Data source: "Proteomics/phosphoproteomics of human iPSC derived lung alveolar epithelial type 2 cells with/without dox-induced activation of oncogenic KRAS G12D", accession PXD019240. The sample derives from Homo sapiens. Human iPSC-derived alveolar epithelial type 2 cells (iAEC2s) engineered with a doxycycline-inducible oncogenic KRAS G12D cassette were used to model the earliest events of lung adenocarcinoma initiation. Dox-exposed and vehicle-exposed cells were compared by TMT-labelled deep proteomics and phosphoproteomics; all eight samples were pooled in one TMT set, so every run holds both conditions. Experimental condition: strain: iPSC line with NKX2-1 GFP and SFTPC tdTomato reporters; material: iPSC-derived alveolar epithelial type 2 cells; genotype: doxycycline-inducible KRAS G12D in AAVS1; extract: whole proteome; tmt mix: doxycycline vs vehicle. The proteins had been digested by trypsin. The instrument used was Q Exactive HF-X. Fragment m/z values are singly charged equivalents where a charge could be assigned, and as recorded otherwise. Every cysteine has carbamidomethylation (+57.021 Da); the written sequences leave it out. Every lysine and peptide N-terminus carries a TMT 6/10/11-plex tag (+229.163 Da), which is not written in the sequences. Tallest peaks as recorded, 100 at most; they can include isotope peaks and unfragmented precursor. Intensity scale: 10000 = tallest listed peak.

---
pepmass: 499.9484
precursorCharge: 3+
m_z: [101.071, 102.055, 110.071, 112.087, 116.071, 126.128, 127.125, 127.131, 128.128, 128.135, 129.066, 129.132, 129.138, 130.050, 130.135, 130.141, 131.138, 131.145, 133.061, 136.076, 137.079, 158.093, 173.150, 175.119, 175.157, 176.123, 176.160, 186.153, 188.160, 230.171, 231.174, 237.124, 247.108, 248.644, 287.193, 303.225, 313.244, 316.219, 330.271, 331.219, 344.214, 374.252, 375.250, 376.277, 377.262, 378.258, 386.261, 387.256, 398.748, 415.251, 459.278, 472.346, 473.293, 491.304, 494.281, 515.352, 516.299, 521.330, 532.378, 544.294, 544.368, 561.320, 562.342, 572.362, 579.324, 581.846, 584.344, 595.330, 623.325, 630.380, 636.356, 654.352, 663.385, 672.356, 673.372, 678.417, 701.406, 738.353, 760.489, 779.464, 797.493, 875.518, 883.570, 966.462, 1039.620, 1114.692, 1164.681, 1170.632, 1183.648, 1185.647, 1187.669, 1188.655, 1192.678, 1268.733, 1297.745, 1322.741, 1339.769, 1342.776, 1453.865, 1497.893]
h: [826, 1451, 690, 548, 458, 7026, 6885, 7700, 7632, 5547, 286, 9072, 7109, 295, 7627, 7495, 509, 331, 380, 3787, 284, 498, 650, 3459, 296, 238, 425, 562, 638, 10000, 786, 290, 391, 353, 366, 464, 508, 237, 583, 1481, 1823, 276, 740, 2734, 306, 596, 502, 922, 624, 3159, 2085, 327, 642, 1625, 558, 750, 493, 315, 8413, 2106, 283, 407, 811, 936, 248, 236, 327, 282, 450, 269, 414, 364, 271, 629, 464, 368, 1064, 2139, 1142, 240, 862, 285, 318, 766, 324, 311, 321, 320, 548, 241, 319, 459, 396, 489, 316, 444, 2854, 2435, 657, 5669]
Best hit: TYEDIDKR
How sure: 0.99
Competing matches: n/a
PTMs: only the fixed ones
Theoretical neutral mass: 1496.8241 Da
Error: -0.5 ppm
Cleavages seen: 6 of 7
From protein: Small ribosomal subunit protein mS22 (MRPS22, P82650)
Taxon: Homo sapiens
Peak assignments:
- 102.055: E immonium
- 112.087: R-NH3 immonium
- 126.128: reporter
- 127.125: reporter
- 127.131: reporter
- 128.128: reporter
- 128.135: reporter
- 129.132: reporter
- 129.138: reporter
- 130.135: reporter
- 130.141: reporter
- 131.138: reporter
- 131.145: reporter
- 136.076: Y immonium
- 137.079: Y immonium iso1
- 158.093: y1-NH3
- 175.119: y1
- 176.123: y1 iso1
- 230.171: tag ion
- 231.174: tag ion iso1
- 303.225: a1
- 331.219: b1
- 494.281: b2
- 515.352: y2-NH3
- 532.378: y2
- 595.330: a3
- 623.325: b3
- 630.380: y3-NH3
- 701.406: int(DIDK)
- 738.353: b4
- 760.489: y4
- 875.518: y5
- 966.462: b6